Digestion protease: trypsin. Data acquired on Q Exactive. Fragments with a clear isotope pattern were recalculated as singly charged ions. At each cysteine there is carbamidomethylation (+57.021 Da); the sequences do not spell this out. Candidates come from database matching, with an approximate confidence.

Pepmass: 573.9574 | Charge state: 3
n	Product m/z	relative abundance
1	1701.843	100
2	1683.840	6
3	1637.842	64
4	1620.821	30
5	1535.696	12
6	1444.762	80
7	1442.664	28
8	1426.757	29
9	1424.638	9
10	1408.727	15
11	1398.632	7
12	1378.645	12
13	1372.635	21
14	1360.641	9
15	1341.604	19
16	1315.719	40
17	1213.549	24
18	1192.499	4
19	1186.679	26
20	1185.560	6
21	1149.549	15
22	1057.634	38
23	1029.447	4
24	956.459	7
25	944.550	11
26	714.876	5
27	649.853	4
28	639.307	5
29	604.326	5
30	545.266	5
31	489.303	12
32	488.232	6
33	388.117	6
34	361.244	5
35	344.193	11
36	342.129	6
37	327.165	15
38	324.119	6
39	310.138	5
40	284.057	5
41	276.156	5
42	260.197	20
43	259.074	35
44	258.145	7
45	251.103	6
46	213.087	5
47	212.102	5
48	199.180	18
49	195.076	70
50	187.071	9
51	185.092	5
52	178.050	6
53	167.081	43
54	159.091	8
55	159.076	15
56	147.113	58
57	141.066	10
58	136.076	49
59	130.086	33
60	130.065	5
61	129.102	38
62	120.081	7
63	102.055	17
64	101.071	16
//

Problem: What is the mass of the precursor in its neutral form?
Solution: Computed: 1718.850 Da. Method: (m/z − 1.00728) × 3.

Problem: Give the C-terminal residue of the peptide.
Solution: Lysine, symbol K.

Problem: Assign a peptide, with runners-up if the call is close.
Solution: QM(ox)EEELRALDQTLK - almost certain, 99%

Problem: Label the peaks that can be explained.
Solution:
ion	m/z
y1	147.11
y2	260.20
y3	361.24
y4	489.30
y5	604.33
y8	944.55
y9	1057.63
y10	1186.68
y11	1315.72
y12	1444.76
y1-18	129.10
y1-17	130.09
y11-17^2	649.85
y12-18	1426.76
b2-64	212.10
b2-17	259.07
b3-17	388.12
b10-18	1213.55
b11-18	1341.60
b12-18	1442.66
a1	101.07
imm E	102.06

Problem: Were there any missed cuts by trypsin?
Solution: 1 in total, after R7.

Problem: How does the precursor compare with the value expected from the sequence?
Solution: The m/z calculates to 573.9576, so the error is -0.3 ppm.

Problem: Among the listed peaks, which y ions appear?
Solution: y1, y2, y3, y4, y5, y8, y9, y10, y11 and y12.

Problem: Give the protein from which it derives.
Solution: Tropomyosin alpha-1 chain (tpm3, A0A8M2B602), residues 192 to 205.